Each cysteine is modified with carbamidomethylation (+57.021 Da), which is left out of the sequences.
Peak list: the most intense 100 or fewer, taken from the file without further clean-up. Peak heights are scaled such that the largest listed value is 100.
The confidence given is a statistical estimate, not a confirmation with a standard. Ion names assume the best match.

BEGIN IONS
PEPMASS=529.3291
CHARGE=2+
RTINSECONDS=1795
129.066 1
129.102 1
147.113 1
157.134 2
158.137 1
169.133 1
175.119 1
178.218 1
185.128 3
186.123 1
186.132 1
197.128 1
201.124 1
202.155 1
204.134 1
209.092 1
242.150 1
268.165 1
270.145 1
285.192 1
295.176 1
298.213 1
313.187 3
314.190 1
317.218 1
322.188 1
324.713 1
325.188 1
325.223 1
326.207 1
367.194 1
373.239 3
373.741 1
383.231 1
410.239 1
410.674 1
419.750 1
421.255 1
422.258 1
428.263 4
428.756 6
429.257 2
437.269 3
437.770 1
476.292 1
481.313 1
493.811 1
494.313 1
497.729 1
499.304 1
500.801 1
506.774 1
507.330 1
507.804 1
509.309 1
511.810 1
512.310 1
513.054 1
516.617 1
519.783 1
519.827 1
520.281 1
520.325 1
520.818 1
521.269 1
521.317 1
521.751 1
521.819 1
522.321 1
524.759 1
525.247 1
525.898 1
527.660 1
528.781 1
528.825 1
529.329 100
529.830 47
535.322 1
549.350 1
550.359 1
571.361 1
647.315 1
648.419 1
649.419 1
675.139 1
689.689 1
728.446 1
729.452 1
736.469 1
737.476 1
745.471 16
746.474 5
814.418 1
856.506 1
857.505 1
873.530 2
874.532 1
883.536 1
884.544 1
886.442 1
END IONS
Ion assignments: y(1) +R = 175.119; y(2) +F = 322.188; y(3) +V = 421.255; y(4) +K = 549.350; y(5) +V = 648.419; y(5)++ = 324.713; y(6) +P = 745.471; y(6)++ = 373.239; y(7) +Q = 873.530; y(7)++ = 437.269; y(8)++ +L = 493.811; b(2) +AL = 185.128; b(3) +Q = 313.187; b(4) +P = 410.239; b(5) +V = 509.309; b(7) +KV = 736.469; b(8) +F = 883.536; y(6)-NH3 = 728.446; y(7)-NH3 = 856.506; y(7)-NH3++ = 428.756; b(3)-H2O = 295.176; a(2) = 157.134; a(3) = 285.192; a(5) = 481.313; p-H2O++ = 520.325; p-NH3++ = 520.818; p++ = 529.329; internal-PV-CO = 169.133; internal-PV = 197.128; internal-LQ = 242.150; internal-QPV = 325.188; internal-PVK = 325.223; internal-PVKVF = 571.361; a(2) isotope = 158.137; b(2) isotope = 186.132; b(3) isotope = 314.190; y(6)++ isotope = 373.741; y(3) isotope = 422.258; y(7)-NH3++ isotope = 429.257; y(7)++ isotope = 437.770; y(8)++ isotope = 494.313; p-NH3++ isotope = 521.317; p-NH3++ 2nd isotope = 521.819; p-NH3++ 3rd isotope = 522.321; p++ isotope = 529.830; y(4) isotope = 550.359; y(5) isotope = 649.419; y(6)-NH3 isotope = 729.452; b(7) isotope = 737.476; y(6) isotope = 746.474; y(7)-NH3 isotope = 857.505; y(7) isotope = 874.532; b(8) isotope = 884.544
Sequences that fit: {"ALQPVKVFR": "almost certain"}
Theoretical neutral mass: 1056.6444 Da
Matched intensity: 96%
Backbone bonds with an ion: 8 of 8

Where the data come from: Experimental condition: run type: standard. Acquired with HCD fragmentation. The peptides are synthetic standards.